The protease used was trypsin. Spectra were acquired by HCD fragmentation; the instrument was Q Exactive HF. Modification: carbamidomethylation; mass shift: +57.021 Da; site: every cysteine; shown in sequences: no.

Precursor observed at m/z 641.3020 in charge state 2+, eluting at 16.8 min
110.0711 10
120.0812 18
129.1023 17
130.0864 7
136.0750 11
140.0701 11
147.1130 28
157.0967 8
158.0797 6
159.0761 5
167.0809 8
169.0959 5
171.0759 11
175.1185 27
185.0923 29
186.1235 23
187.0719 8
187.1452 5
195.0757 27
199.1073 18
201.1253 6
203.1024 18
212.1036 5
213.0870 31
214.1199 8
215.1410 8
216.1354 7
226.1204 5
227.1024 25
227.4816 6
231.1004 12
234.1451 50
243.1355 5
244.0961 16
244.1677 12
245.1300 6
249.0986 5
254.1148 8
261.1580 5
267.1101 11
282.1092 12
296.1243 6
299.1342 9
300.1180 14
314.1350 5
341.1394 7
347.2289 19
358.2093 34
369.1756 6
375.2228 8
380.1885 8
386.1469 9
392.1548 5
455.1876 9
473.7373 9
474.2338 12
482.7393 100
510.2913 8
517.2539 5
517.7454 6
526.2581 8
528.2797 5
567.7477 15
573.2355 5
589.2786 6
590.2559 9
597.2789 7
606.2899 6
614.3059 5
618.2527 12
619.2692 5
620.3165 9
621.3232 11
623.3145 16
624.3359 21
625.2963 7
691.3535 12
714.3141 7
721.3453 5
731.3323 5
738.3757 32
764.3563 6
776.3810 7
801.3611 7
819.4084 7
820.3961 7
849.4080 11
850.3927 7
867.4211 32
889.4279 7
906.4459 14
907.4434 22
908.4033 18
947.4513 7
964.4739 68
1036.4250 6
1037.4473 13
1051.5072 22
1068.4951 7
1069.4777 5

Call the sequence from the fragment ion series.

The neutral mass of the precursor (m/z 641.3020, 2+) is 1280.589 Da.

Reading from the C-terminal end, the y series starts at water plus a proton (19.018):
y1 147.1130: +128.0952 = K
y2 234.1451: +87.0321 = S
y3 347.2289: +113.0838 = L/I
y4 510.2913: +163.0624 = Y
y5 624.3359: +114.0446 = N
y6 738.3757: +114.0398 = N
y7 867.4211: +129.0454 = E
y8 964.4739: +97.0528 = P
y9 1051.5072: +87.0333 = S
Last y ion to whole peptide (MH+): 230.09 = a gap that may be E + T, or M + V (this step gives no order)

Reading, N- to C-terminus: [gap 230.09]SPENNYLSK (unresolved stretches are given as masses). Mass does not tell L from I, so L stands for either.

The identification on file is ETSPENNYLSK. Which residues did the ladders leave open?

230.09: ET, 230.090 by calculation
Its calculated mass is 1280.588 Da, and the precursor gives 1280.589.

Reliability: 0.99
Identified fragments: 129.1023 is y1-18 | 130.0864 is y1-17 | 136.0750 is Y immonium | 147.1130 is y1 | 157.0967 is SP-28 internal | 167.0809 is SP-18 internal | 185.0923 is SP internal | 199.1073 is PE-28 internal | 201.1253 is LS internal | 203.1024 is a2 | 213.0870 is b2-18 | 216.1354 is y2-18 | 227.1024 is PE internal | 231.1004 is b2 | 234.1451 is y2 | 296.1243 is SPE-18 internal | 300.1180 is b3-18 | 314.1350 is SPE internal | 347.2289 is y3 | 392.1548 is NNY internal | 455.1876 is PENN internal | 473.7373 is y8-18^2 | 482.7393 is y8^2 | 510.2913 is y4 | 517.2539 is y9-18^2 | 517.7454 is y9-17^2 | 526.2581 is y9^2 | 618.2527 is PENNY internal | 624.3359 is y5 | 721.3453 is y6-17 | 731.3323 is PENNYL internal | 738.3757 is y6 | 849.4080 is y7-18 | 850.3927 is y7-17 | 867.4211 is y7 | 947.4513 is y8-17 | 964.4739 is y8 | 1051.5072 is y9